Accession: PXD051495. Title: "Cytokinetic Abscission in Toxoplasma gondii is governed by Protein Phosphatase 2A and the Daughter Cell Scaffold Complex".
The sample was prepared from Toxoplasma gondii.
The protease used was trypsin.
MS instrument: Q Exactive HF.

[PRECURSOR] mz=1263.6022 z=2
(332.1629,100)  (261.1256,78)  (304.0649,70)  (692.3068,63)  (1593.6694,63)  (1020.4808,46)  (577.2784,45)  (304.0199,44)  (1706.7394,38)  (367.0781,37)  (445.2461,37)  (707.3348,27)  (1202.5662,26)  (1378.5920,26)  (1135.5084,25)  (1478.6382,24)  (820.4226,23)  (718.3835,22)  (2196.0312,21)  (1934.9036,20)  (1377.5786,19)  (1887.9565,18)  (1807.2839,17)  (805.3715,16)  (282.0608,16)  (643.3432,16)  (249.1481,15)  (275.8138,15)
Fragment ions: y5 at 577.2784, y6 at 692.3068, y9 at 1020.4808, y10 at 1135.5084, y13 at 1478.6382, y14 at 1593.6694, b2 at 261.1256, b3 at 332.1629, b4 at 445.2461, b6 at 707.3348, b7 at 820.4226, b6-CH4SO at 643.3432
Top hit: M(+15.99)LALFDLIDTNQDNTIDTEEAK (0.99)
Modifications: oxidation on M1 | Molecular formula: C107H172N26O42S | Theoretical neutral mass: 2525.1843 Da | Error: +2.2 ppm | Bonds covered: 11 of 21 | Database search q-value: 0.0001 | Protein: Calcium-binding protein TgpCaBP (TGRH88_074190, A0A7J6K452) | Observed mass: 2525.190 Da